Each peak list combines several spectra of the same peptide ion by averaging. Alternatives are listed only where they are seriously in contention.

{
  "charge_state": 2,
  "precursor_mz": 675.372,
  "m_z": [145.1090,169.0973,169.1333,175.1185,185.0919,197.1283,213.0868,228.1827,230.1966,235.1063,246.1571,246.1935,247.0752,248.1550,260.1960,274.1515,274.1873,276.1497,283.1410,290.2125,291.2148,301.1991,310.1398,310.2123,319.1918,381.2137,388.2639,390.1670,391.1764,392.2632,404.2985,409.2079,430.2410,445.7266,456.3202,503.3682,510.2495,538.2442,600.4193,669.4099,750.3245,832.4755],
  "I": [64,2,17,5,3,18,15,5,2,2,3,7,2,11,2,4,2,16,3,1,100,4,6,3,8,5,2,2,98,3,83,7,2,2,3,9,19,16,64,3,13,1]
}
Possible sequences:
#1 (itraq4)-MDFPDPVIK(itraq4) - 0.99
PTMs: an iTRAQ 4-plex tag on the N-terminus and an iTRAQ 4-plex tag on K9 | Formula: C57[13C]6H100N12[15N]2O16S | Calculated mass: 1348.7304 Da | Backbone bonds with an ion: 7 of 8 | Protein match: Elongation factor G, chloroplastic (CPEFG, Q9SI75) | Protein positions: 488-496
Ions assigned: y(1) at 291.2148; y(2) at 404.2985; y(3) at 503.3682; y(4) at 600.4193; b(1) at 276.1497; b(2) at 391.1764; b(3) at 538.2442; b(5) at 750.3245; y(1)-NH3 at 274.1873; a(1) at 248.1550; a(3) at 510.2495; int(PV-CO) at 169.1333; int(PD-CO) at 185.0919; int(PV) at 197.1283; int(PD) at 213.0868; int(PDP) at 310.1398; int(PVI) at 310.2123; int(PDPV) at 409.2079; intact tag at 145.1090

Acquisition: Organism(s): Arabidopsis thaliana. Ions fragmented via HCD.